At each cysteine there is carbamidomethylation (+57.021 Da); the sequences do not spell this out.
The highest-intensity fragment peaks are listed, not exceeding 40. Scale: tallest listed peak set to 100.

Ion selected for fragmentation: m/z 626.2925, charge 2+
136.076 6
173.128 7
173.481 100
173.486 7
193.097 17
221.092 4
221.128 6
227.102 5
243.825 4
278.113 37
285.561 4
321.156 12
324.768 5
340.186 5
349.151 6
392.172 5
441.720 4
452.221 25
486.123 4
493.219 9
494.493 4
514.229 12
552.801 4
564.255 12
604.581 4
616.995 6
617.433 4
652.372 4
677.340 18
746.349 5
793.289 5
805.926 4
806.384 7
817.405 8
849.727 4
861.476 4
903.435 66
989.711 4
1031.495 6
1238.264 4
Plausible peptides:
#1 GYGAPELATCGR: very high
Modifications: only the fixed ones; Molecular formula: C52H82N16O18S; Theoretical neutral mass: 1250.5714 Da; Precursor error: -0.7 ppm; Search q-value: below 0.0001; Protein match: Dynein axonemal assembly factor 10 (dnaaf10, A8J3F6); Position in protein: 126-137
Ion assignments: 136.076 -> imm(Y), 193.097 -> a2, 221.092 -> b2, 227.102 -> internal-PE, 278.113 -> b3, 321.156 -> a4, 340.186 -> internal-PEL, 349.151 -> b4, 392.172 -> y3, 452.221 -> y8++, 493.219 -> y4, 564.255 -> y5, 677.340 -> y6, 806.384 -> y7, 903.435 -> y8, 1031.495 -> y10

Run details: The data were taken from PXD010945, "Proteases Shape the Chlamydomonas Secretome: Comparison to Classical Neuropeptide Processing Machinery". Sample source (organism): Chlamydomonas reinhardtii. Recorded for this sample: material: soluble secretome of mating gametes; extract: SDS-PAGE gel slice, tryptic digest. Digestion protease: trypsin. MS/MS on Orbitrap Fusion, fragmentation by HCD.